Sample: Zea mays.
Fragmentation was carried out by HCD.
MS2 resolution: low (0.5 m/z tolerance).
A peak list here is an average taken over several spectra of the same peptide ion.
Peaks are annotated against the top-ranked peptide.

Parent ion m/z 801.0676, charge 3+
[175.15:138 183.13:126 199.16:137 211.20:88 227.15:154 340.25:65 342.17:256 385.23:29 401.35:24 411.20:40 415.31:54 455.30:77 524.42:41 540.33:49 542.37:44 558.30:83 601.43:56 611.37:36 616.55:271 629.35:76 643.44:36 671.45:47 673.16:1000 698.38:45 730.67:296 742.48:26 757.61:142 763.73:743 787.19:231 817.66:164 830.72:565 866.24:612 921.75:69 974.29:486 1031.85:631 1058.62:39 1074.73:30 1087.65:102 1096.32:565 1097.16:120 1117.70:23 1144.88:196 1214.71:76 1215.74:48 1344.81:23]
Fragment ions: 175.15 y1 +R, 817.66 y6, 616.55 y10(2+), 1344.81 y11 +L, 673.16 y11(2+), 730.67 y12(2+) +D, 787.19 y13(2+) +I, 830.72 y14(2+) +S, 866.24 y15(2+) +A, 974.29 y17(2+) +SE, 1031.85 y18(2+) +D, 1096.32 y19(2+) +E, 1144.88 y20(2+) +P, 763.73 y20(3+), 211.20 b2 +LP, 340.25 b3 +E, 455.30 b4 +D, 542.37 b5 +S, 671.45 b6 +E, 742.48 b7 +A, 1117.70 y9-NH3, 1214.71 y10-NH3, 921.75 y16-H2O(2+), 757.61 y20-H2O(3+), 183.13 a2, 643.44 a6, 1215.74 y10-NH3 isotope
Peptide candidates: {"LPEDSEASIDLPSDDLRPYLR": "99%"}
Modifications: none
Share of listed intensity explained: 83%
Bond coverage: 13 of 20
Residues whose order the peaks leave open: P12-D15, L16-L20